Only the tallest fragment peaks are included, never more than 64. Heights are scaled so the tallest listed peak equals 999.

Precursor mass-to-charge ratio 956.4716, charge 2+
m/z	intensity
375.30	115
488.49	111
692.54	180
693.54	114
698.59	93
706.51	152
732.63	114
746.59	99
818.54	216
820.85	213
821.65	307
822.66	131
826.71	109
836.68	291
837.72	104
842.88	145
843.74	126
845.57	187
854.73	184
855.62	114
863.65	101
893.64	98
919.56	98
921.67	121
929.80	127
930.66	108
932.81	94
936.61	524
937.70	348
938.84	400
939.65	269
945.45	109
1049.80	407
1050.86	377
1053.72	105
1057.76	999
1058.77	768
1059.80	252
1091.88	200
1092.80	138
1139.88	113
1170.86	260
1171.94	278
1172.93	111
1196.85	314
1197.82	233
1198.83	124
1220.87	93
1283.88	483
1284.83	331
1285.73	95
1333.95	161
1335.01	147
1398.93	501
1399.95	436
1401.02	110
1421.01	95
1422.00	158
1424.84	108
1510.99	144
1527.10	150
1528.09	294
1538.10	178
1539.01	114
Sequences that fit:
1) AGGSLQDSFLDEGFILDK | near certain
Modifications: none
Chemical formula: C85H130N20O30
Calculated mass: 1910.9262 Da
Precursor mass error: +1.3 ppm
Explained intensity: 38%
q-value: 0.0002
Order not fixed by the main ion series: A1-S4, L5-Q6, G13-F14, L16-K18
Identified fragments: 375.30 -> y3, 488.49 -> y4, 692.54 -> y6, 698.59 -> b8-H2O, 820.85 -> y14^2, 821.65 -> y7, 822.66 -> y7+i, 845.57 -> b9-H2O, 863.65 -> b9, 936.61 -> y8, 937.70 -> y8+i, 1049.80 -> y9, 1196.85 -> y10, 1197.82 -> y10+i, 1220.87 -> b12, 1283.88 -> y11, 1284.83 -> y11+i, 1398.93 -> y12, 1399.95 -> y12+i, 1424.84 -> b14

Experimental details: Origin (species): Selaginella moellendorffii. Recorded for this sample: run type: fraction series; material: green tissue; extract: native protein extract, size exclusion chromatography; fraction: SEC fraction 05. Enzyme: trypsin. The instrument in this experiment was Orbitrap Fusion Lumos. Fragment masses are of low resolution, good to about 0.5 m/z.